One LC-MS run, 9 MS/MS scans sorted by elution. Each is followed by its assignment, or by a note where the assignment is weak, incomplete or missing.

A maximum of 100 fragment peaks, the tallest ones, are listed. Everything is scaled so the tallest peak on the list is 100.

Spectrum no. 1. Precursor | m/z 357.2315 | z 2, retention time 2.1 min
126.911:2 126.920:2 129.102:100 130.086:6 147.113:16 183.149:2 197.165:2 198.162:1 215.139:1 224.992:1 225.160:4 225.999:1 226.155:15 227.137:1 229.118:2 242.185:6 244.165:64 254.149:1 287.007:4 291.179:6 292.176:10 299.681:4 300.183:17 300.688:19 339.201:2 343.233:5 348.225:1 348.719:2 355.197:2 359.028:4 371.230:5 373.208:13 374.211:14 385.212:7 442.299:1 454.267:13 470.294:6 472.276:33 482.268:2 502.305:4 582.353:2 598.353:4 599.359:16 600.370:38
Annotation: 129.102 is y1-H2O+, 130.086 is y1-NH3+, 147.113 is y1+, 215.139 is b2+, 226.155 is y2-H2O+, 227.137 is y2-NH3+, 244.165 is y2+, 254.149 is b3-H2O+, 292.176 is y6-NH3++, 300.688 is y6++, 343.233 is y3+, 348.225 is precursor-H2O++, 348.719 is precursor-NH3++, 371.230 is b4+, 442.299 is y4+, 470.294 is b5+, 582.353 is y6-H2O+, 600.370 is y6+
Candidate: ITGVVPK (strong)

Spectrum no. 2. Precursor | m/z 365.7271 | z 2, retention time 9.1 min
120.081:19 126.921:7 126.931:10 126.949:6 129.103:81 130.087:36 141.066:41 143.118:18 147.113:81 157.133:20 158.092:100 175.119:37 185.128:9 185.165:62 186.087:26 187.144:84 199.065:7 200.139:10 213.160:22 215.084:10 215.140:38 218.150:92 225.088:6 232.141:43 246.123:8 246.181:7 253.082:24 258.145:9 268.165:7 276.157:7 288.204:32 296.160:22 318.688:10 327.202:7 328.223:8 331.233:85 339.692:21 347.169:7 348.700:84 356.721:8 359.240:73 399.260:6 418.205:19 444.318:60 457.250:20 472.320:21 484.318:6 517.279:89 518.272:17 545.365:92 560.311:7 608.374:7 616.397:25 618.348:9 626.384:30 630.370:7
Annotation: 129.103 is y1-H2O+, 130.087 is y1-NH3+, 147.113 is y1+, 158.092 is a2+, 186.087 is b2+, 200.139 is y2-H2O+, 218.150 is y2+, 328.223 is internal-TII, 331.233 is y3+, 356.721 is precursor-H2O++, 399.260 is internal-ATII, 444.318 is y4+, 545.365 is y5+, 616.397 is y6+
Candidate: NATIIAK (very strong)

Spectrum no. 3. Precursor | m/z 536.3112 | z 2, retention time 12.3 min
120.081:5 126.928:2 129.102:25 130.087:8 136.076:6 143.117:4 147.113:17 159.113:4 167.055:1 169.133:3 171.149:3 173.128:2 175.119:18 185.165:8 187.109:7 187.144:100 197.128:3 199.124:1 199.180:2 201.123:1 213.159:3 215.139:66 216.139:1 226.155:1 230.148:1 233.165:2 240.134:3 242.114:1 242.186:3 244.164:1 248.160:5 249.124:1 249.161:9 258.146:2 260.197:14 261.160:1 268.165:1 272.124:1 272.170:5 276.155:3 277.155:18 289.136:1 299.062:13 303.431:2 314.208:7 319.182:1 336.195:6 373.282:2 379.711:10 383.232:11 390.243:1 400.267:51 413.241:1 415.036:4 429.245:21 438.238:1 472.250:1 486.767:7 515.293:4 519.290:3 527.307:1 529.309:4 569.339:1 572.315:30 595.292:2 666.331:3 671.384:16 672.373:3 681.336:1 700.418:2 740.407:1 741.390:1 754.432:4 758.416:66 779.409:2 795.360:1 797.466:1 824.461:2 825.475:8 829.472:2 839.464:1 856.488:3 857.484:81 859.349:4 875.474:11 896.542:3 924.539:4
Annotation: 159.113 is internal-VS-CO, 175.119 is y1+, 185.165 is internal-IV-CO, 187.109 is internal-VS, 187.144 is a2+, 197.128 is b2-H2O+, 213.159 is internal-IV, 215.139 is b2+, 226.155 is internal-PK, 272.124 is internal-VGD, 314.208 is b3+, 336.195 is y6++, 379.711 is y7++, 383.232 is b4-H2O+, 400.267 is y3+, 429.245 is y8++, 515.293 is y4+, 527.307 is precursor-H2O++, 572.315 is y5+, 671.384 is y6+, 740.407 is y7-H2O+, 741.390 is y7-NH3+, 758.416 is y7+, 857.484 is y8+
Candidate: TIVSVGDPKR (very strong)

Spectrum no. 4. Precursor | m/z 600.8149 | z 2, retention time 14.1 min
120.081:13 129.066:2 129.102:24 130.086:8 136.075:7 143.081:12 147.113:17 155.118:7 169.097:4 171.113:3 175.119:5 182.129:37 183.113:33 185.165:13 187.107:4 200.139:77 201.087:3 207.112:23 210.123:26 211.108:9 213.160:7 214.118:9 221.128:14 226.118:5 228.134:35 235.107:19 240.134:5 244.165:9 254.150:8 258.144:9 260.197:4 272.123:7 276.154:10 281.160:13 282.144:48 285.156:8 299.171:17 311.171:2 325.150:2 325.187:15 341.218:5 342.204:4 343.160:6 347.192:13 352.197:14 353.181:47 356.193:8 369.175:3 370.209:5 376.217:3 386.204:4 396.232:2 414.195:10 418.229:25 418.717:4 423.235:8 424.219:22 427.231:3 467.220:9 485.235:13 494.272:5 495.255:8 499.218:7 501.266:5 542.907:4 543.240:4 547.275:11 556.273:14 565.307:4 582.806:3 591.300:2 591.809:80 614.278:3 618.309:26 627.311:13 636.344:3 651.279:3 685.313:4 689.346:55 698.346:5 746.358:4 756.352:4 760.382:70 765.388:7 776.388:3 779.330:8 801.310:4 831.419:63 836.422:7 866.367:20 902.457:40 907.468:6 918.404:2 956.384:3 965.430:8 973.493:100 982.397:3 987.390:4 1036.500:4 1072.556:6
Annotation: none made
Candidate: no confident match
A peptide near this m/z would explain some peaks: SFVSGAC[+57.0215]DASAK (2+, m/z 600.27): 147.113 is y1+, 235.107 is b2+, 376.217 is y4+, 651.279 is y6+, 779.330 is y8+, 866.367 is y9+, 965.430 is y10+, 982.397 is b10+

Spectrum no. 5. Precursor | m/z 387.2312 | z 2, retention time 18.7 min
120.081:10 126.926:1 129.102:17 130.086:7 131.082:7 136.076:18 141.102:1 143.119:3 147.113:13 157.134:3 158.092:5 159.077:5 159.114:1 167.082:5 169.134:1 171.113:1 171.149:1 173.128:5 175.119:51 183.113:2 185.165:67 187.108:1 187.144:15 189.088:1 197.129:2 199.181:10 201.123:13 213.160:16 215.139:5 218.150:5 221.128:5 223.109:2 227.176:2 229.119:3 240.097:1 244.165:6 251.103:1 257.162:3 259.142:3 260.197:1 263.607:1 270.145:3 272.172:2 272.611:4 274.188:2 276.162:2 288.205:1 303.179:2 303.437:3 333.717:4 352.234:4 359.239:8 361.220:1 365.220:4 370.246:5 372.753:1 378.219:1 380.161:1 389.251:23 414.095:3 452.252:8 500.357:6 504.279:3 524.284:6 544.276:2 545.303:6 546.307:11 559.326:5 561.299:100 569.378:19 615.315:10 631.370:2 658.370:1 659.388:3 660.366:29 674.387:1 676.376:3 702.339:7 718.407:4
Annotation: 158.092 is y1-NH3+, 175.119 is y1+, 185.165 is a2+, 187.144 is internal-LT-CO, 197.129 is internal-LT-H2O, 201.123 is internal-DL-CO, 213.160 is b2+, 215.139 is internal-LT, 229.119 is internal-DL, 259.142 is y2-NH3+, 389.251 is y3+, 504.279 is y4+, 544.276 is y5-NH3+, 561.299 is y5+, 660.366 is y6+
Candidate: LVGDLTR (strong)

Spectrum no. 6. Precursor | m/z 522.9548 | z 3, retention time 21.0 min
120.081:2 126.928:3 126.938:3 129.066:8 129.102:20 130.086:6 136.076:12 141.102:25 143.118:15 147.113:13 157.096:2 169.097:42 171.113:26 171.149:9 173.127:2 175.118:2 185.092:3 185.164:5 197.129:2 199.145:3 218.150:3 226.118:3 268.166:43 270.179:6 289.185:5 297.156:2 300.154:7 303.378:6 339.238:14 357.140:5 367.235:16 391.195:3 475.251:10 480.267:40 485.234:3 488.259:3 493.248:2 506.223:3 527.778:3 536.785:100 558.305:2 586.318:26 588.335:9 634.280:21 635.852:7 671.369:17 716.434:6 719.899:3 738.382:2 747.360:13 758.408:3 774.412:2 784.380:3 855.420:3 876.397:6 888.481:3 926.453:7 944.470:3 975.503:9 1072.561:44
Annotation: none made
Candidate: no peptide assigned
A peptide near this m/z would explain some peaks: GLELGADESR (2+, m/z 523.76): 171.113 is b2+, 175.118 is y1+, 300.154 is b3+, 391.195 is y3+, 506.223 is y4+, 634.280 is y6+, 747.360 is y7+

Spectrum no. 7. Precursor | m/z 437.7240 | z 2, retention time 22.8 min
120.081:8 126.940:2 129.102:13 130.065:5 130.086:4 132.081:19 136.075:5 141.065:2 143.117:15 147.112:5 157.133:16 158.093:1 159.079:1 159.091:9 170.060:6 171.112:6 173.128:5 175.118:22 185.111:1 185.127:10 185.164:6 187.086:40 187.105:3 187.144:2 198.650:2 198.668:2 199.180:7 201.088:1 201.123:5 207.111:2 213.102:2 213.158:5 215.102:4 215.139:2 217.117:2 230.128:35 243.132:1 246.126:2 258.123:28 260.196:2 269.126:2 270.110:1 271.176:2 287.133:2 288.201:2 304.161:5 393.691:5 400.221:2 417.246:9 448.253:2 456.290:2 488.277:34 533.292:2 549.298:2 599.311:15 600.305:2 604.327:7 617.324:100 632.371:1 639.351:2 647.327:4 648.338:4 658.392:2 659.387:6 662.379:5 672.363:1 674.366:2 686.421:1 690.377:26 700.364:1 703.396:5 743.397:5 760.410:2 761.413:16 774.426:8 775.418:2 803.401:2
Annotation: 157.133 is internal-AL-CO, 158.093 is y1-NH3+, 159.091 is imm W, 175.118 is y1+, 185.127 is internal-AL, 201.088 is internal-EA, 215.139 is internal-LE-CO, 230.128 is a2+, 243.132 is internal-LE, 258.123 is b2+, 287.133 is y2-NH3+, 304.161 is y2+, 393.691 is y6-NH3++, 400.221 is y3-NH3+, 417.246 is y3+, 488.277 is y4+, 599.311 is y5-H2O+, 617.324 is y5+, 803.401 is y6+
Candidate: AWEALER (strong)

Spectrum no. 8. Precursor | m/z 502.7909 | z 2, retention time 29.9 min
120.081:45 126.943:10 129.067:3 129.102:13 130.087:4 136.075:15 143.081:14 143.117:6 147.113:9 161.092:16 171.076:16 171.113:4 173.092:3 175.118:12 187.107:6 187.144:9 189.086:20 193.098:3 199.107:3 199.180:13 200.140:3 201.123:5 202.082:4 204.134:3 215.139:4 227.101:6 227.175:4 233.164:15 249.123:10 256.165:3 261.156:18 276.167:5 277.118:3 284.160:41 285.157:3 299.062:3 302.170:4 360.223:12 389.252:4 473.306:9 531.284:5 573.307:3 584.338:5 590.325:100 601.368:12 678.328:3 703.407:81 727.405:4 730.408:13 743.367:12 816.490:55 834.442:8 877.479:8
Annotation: 161.092 is a2+, 171.076 is b2-H2O+, 175.118 is y1+, 187.144 is internal-TL-CO, 189.086 is b2+, 199.180 is internal-LL-CO, 201.123 is internal-LS, 202.082 is internal-SN, 215.139 is internal-TL, 227.175 is internal-LL, 276.167 is y2+, 284.160 is b3-H2O+, 302.170 is b3+, 389.252 is y3+, 590.325 is y5+, 703.407 is y6+, 816.490 is y7+
Candidate: STLLSNITR (strong)
Further peaks fit a co-eluting peptide: GAFEQIVGGK (2+, m/z 503.27): 129.067 is b2+, 147.113 is y1+, 204.134 is y2+, 261.156 is y3+, 360.223 is y4+, 473.306 is y5+, 601.368 is y6+, 730.408 is y7+, 877.479 is y8+

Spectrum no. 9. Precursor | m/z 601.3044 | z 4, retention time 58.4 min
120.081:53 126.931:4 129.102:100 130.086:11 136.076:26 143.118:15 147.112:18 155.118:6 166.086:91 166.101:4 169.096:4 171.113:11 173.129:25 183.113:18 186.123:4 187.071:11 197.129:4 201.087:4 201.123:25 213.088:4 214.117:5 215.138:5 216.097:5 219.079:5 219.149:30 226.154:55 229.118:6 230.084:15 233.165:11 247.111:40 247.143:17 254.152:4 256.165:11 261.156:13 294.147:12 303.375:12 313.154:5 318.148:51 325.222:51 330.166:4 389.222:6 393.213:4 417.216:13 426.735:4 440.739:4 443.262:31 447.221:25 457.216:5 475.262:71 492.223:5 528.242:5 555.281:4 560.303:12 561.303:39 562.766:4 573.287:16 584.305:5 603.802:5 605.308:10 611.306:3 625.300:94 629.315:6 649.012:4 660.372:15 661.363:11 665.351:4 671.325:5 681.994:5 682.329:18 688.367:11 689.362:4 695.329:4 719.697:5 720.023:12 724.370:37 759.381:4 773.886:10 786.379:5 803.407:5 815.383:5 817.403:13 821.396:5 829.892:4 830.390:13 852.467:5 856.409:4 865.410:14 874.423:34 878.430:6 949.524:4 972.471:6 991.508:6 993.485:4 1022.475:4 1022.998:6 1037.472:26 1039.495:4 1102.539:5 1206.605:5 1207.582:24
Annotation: none made
Candidate: no peptide assigned

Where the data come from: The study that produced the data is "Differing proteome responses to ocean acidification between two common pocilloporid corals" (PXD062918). Sampled organism(s): Stylophora pistillata. Experimental condition: material: whole body tissue; treatment: seawater pCO2 ~940 ppm; time: 62 days; medium: seawater at 28 C; method: Q Exactive HF, label-free. The peptides result from digestion with trypsin. The fragments were produced by HCD.